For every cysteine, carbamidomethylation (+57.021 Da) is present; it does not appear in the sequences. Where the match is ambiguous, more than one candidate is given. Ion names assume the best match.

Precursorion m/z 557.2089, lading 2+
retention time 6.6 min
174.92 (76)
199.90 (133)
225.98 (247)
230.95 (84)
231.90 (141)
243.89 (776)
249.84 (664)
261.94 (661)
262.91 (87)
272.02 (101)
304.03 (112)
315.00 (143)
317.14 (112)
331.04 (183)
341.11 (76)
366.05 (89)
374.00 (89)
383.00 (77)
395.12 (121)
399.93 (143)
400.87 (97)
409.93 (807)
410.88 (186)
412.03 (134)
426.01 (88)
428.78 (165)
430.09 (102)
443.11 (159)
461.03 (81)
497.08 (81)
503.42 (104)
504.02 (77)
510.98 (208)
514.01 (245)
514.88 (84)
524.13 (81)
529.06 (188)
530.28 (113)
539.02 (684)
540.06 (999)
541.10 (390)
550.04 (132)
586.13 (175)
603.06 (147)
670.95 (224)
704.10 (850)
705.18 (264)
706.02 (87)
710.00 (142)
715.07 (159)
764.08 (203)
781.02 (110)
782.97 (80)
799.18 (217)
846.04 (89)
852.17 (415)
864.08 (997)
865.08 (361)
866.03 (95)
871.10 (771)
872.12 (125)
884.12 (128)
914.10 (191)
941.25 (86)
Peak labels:
b(3): 199.90
y(2)-18: 231.90
y(2): 249.84
b(4): 315.00
y(6)^2+: 399.93
y(3): 409.93
y(3) M+1: 410.88
b(5)-17: 426.01
b(5): 443.11
y(4): 510.98
b(6)-17: 586.13
b(6): 603.06
y(5): 670.95
b(7): 704.10
b(7) M+1: 705.18
y(6): 799.18
b(8)-18: 846.04
b(8): 864.08
b(8) M+1: 865.08
y(7): 914.10
Suggested sequence: GAADKCTCCA
Reliability: 99%
Modifications: only the fixed ones
Elemental formula: C40H68N14O17S3
Theoretical neutral mass: 1112.4049 Da
Error: -1.5 ppm
Explained intensity: 41%
Precursor neutral mass: 1112.403 Da

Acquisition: The biological material was derived from Mus musculus. The digesting enzyme was trypsin. MS instrument: LTQ Orbitrap Velos. MS2 resolution: low (0.5 m/z tolerance).